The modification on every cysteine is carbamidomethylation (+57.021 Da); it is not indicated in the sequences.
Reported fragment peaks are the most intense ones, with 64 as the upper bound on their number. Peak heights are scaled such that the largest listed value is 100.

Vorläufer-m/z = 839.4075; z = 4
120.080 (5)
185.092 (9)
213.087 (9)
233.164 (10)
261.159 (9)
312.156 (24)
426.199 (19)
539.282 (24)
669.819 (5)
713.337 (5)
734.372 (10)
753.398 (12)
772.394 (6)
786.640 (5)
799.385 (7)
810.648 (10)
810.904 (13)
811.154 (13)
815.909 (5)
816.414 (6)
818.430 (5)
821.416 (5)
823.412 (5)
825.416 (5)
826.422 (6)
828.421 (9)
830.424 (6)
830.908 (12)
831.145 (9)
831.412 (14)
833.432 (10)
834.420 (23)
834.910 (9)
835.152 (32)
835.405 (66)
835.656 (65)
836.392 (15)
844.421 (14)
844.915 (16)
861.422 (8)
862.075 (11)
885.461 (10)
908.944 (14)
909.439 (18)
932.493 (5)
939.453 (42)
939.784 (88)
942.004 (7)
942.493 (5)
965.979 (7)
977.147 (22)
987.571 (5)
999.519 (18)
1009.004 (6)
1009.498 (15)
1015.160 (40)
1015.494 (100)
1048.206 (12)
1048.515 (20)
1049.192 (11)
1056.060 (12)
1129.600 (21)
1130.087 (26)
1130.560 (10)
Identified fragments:
mz,ion
120.080,imm(F)
185.092,a2
213.087,b2
312.156,b3
426.199,b4
539.282,b5
669.819,b11++
713.337,b12++
734.372,y12++
799.385,y20+++
810.648,y27++++
810.904,y27++++ iso1
811.154,y27++++ iso2
815.909,y13++
816.414,y13++ iso1
834.910,precursor-H2O++++
835.152,precursor-NH3++++
835.405,y14-H2O++
844.421,y14++
861.422,y21+++
908.944,y15++
909.439,y15++ iso1
939.453,y23+++
939.784,y23+++ iso1
977.147,y24+++
1009.004,y17++
1015.160,y25+++
1015.494,y25+++ iso1
Candidate: DPVNISFWHNQSLEGYTLTCVFWKEGAR (prob. 90%)
Mods: only the fixed ones | Elemental formula: C153H220N40O44S | Backbone bonds with an ion: 13 of 27 | Observed mass: 3353.601 Da | Residues whose order the peaks leave open: S6-F7, H9-Q11, T17-R28

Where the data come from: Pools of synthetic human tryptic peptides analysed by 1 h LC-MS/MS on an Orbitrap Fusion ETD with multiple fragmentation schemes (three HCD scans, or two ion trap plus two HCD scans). Experimental condition: run type: standard. Fragmented by HCD. These are synthetic peptides, not a digest.